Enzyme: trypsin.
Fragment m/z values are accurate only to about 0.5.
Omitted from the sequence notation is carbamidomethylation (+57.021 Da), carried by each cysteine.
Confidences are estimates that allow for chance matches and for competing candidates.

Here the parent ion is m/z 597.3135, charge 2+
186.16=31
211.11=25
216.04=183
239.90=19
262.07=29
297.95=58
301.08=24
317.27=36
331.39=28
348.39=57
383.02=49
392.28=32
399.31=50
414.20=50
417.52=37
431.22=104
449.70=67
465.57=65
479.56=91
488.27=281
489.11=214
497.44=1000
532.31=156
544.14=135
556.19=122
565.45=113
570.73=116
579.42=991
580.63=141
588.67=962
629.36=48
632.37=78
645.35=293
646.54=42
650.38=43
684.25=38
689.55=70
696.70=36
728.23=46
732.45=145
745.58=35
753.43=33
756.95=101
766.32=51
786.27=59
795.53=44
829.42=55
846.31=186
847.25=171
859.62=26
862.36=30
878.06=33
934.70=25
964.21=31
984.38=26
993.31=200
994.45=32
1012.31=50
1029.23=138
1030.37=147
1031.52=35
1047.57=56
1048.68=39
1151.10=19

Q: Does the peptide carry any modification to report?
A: Yes. Reportable: oxidation on M3.

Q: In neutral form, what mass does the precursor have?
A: 1192.612 Da, where the mass equals 2 times (m/z − 1.00728).

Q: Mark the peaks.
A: 497.44 (y(9)²⁺), 645.35 (y(6)), 488.27 (y(9)-H2O²⁺), 993.31 (y(9)), 846.31 (y(8)), 532.31 (b(5)-NH3), 1030.37 (b(10)-NH3), 732.45 (y(7)), 1029.23 (b(10)-H2O), 544.14 (y(5)), 431.22 (y(4)), 1047.57 (b(10)), 829.42 (y(8)-NH3), 414.20 (y(4)-NH3), 650.38 (b(6)), 646.54 (y(6) M+1), 1048.68 (b(10) M+1), 317.27 (y(3)), 1031.52 (b(10)-NH3 M+1), 994.45 (y(9) M+1)

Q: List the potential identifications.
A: SLM[+15.9949]NSTINGIK (almost certain, 99%)